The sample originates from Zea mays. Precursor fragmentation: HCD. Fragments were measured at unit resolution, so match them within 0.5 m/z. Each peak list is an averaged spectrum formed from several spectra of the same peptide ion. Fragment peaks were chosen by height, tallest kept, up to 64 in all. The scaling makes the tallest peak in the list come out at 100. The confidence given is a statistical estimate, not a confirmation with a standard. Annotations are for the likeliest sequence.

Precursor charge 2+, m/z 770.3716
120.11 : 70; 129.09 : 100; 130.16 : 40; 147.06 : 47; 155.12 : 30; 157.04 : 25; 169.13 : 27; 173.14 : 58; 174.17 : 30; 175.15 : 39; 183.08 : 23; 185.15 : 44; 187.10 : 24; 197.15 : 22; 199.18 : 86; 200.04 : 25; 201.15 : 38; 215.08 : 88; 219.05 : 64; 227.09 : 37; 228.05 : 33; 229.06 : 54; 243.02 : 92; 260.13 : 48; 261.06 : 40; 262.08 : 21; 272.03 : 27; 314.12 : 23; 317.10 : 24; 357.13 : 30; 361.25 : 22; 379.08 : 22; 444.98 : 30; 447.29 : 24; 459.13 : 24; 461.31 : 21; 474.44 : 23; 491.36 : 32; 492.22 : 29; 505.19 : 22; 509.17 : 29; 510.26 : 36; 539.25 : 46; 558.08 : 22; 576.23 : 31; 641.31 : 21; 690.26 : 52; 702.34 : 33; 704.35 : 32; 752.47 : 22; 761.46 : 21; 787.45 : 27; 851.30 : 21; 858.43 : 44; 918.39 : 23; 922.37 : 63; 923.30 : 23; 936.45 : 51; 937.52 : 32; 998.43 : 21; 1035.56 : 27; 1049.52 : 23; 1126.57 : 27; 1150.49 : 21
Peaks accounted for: F immonium (120.11), y1-H2O (129.09), y1 (147.06), a2 (215.08), b2 (243.02), y2 (260.13), b4 (505.19), y5 (576.23), y6 (704.35), p-H2O^2+ (761.46), y7 (851.30), y8 (922.37), y8 13C (923.30), y9 (1035.56), y10 (1150.49)
Possible peptides:
#1 LEFDLAM(+15.99)QSNDLK - confident
Modifications: oxidation on M7
Theoretical neutral mass: 1538.7287 Da
Share of listed intensity explained: 31%
Bonds covered: 9 of 12
Residues the ladder does not order: L1-E2, S9-D11